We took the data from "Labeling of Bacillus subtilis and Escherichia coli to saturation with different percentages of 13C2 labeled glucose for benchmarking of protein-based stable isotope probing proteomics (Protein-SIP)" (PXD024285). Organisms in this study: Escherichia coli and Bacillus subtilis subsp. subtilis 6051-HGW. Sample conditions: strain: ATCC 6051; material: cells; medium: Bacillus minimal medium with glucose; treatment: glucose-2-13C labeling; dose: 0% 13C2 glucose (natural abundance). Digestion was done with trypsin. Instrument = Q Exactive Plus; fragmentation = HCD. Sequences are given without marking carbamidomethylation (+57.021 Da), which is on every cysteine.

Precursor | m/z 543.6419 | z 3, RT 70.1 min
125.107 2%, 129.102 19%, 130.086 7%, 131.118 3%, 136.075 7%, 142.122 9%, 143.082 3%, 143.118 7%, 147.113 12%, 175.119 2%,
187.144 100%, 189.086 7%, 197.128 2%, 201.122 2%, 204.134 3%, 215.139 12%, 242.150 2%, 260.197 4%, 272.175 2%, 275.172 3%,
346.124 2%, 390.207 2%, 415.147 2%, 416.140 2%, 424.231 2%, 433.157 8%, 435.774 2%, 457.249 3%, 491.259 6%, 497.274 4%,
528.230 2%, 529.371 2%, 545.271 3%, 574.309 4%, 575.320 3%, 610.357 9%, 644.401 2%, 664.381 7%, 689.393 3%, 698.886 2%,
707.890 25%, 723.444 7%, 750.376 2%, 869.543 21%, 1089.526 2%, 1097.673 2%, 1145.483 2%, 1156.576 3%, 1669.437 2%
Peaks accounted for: 147.113 is y1 +K, 260.197 is y2 +I, 187.144 is y3++ +L, 529.371 is y5 +GV, 644.401 is y6 +D, 869.543 is y8 +PK, 1097.673 is y10 +DL, 664.381 is y12++ +TE, 707.890 is y13++ +S, 215.139 is b2 +TI, 129.102 is y1-H2O, 130.086 is y1-NH3, 698.886 is y13-H2O++, 197.128 is b2-H2O, 189.086 is int(ST), 201.122 is int(IS), 346.124 is int(TED), 433.157 is int(STED), 497.274 is int(PKDGV), 610.357 is int(PKDGVL)
Peptide call: TISTEDLPKDGVLIK (99%)
Modified residues: none
Formula: C72H125N17O25
Calculated monoisotopic mass: 1627.9033 Da
Error: +0.4 ppm
Intensity explained: 73%
Source protein: Putative quinone oxidoreductase YhfP (yhfP, O07615)
Species: Bacillus subtilis
Precursor neutral mass: 1627.904 Da